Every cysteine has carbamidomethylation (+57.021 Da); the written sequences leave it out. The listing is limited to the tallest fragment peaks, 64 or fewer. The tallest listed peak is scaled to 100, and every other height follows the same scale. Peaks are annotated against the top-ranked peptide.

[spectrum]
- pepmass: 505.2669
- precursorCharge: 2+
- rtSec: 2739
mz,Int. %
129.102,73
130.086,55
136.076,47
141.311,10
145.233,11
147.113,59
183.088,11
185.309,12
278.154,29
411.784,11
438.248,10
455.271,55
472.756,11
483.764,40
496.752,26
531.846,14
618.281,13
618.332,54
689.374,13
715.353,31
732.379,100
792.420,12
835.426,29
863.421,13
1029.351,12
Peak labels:
- y1-H2O+, 129.10
- y1-NH3+, 130.09
- imm Y, 136.08
- y1+, 147.11
- y2+, 278.15
- b4-NH3+, 438.25
- b4+, 455.27
- precursor-NH3++, 496.75
- b5+, 618.33
- b6-NH3+, 715.35
- b6+, 732.38
- a7+, 835.43
- b7+, 863.42
What it could be:
1. (+43.01)-RLAAYNMK 85%
2. something else 15%
Monoisotopic mass: 1008.5175 Da
Backbone bonds with an ion: 4 of 7
Source protein: U5 small nuclear ribonucleoprotein 200 kDa helicase (LOC113505650, A0A7E5WTU0)
Location: 561-568
Measured neutral mass: 1008.519 Da

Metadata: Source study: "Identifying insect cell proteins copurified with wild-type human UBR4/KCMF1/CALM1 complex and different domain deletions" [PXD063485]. Organism: Trichoplusia ni. Recorded for this sample: strain: High Five cells; material: purified recombinant human UBR4/KCMF1/CALM1 complex with copurified insect proteins; extract: HisTrap affinity and size-exclusion purification. The proteins were cleaved with trypsin. The instrument was Orbitrap Exploris 480, and the fragmentation method was HCD.